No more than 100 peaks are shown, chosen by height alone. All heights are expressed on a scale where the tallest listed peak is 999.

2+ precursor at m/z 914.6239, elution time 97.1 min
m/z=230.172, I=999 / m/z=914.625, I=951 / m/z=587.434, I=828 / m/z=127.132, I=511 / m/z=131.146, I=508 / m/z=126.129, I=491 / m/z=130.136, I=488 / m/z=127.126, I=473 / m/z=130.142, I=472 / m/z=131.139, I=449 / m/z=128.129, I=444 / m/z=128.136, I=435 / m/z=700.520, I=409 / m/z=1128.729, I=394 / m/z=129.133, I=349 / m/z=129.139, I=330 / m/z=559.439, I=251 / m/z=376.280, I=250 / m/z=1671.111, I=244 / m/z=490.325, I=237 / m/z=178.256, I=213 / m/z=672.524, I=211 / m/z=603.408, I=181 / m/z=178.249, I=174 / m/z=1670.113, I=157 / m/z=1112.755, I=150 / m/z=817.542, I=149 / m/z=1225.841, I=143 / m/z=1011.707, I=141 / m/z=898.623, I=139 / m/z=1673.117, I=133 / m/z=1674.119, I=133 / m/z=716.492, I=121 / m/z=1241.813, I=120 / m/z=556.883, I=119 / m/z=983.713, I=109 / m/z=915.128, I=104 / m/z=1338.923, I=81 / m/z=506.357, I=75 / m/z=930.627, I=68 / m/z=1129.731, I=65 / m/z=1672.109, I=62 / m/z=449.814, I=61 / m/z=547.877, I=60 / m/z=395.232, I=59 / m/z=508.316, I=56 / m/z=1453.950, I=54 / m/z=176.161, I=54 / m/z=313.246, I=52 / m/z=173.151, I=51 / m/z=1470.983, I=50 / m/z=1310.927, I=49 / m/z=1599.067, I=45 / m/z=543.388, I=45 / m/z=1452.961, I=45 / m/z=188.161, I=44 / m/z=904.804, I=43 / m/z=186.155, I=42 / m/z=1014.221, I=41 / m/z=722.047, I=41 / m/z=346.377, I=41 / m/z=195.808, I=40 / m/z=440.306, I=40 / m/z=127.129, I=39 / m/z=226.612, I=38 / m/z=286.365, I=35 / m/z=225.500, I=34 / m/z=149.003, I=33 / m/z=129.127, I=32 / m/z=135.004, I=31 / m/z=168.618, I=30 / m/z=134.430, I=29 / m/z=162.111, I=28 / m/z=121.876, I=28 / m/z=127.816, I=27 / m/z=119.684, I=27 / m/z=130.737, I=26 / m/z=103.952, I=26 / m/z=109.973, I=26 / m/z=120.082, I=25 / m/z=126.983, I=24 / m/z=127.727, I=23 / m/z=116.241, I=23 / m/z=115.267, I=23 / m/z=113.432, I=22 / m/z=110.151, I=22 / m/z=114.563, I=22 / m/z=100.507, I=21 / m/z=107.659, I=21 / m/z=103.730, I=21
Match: (+229.16)-K(+229.16)LPTITLLNK(+229.16) (confidence 99%)
Formula: C77[13C]12H157N16[15N]3O20 | Intensity explained: 81% | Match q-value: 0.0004 | From protein: RNAP delta factor (Dhaf_4845, B8FZ88) | Organism: Desulfitobacterium hafniense | Measured neutral mass: 1827.233 Da
Assigned peaks:
126.13  reporter ion
127.13  reporter ion
127.13  reporter ion
127.13  reporter ion
128.13  reporter ion
128.14  reporter ion
129.13  reporter ion
129.13  reporter ion
129.14  reporter ion
130.14  reporter ion
130.14  reporter ion
131.14  reporter ion
131.15  reporter ion
230.17  tag ion
376.28  y1
490.33  y2
506.36  b5++
547.88  b6-H2O++
556.88  b6++
559.44  a1
587.43  b1
603.41  y3
672.52  a2
700.52  b2
716.49  y4
817.54  y5
898.62  b4
914.63  parent++
915.13  parent++ iso1
930.63  y6
983.71  a5
1011.71  b5
1112.76  b6
1128.73  y8
1129.73  y8 iso1
1225.84  b7
1241.81  y9
1310.93  a8
1338.92  b8
1452.96  b9

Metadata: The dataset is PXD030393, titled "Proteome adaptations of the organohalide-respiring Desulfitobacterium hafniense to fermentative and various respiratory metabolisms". Origin (species): Desulfitobacterium hafniense DCB-2. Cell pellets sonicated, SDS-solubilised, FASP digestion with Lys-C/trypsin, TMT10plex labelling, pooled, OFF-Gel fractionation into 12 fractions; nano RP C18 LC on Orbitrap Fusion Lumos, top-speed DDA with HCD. Experimental condition: strain: DCB-2; material: cells; extract: OFF-Gel peptide fraction; fraction: 12. The protease here was trypsin. Instrument and fragmentation method: Orbitrap Fusion Lumos, HCD.